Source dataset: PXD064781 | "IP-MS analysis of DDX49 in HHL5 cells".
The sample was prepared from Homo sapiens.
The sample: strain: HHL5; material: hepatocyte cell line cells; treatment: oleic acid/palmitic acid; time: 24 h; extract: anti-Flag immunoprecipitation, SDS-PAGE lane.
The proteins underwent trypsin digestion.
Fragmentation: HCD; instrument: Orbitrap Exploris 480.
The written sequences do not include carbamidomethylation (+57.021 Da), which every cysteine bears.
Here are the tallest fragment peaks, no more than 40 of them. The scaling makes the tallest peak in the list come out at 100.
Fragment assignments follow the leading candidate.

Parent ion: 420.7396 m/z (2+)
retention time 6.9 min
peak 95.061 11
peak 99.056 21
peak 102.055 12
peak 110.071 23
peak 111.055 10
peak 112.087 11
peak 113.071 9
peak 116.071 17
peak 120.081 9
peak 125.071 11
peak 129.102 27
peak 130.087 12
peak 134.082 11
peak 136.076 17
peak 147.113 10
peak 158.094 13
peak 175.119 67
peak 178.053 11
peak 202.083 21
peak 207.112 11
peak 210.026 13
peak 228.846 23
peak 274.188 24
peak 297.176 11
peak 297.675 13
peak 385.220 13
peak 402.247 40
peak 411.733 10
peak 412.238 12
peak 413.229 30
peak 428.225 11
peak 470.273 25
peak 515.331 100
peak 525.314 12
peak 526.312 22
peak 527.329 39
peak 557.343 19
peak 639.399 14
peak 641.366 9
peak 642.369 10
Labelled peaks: 175.119: y1+, 413.229: y3+, 526.312: y4+, 639.399: y5+, 202.083: b2+, 158.094: y1-NH3+, 411.733: precursor-H2O++, 110.071: Imm-H, 112.087: Imm-R-NH3
Likeliest peptide: SNLITHR, probability 70%
Observed mass: 839.465 Da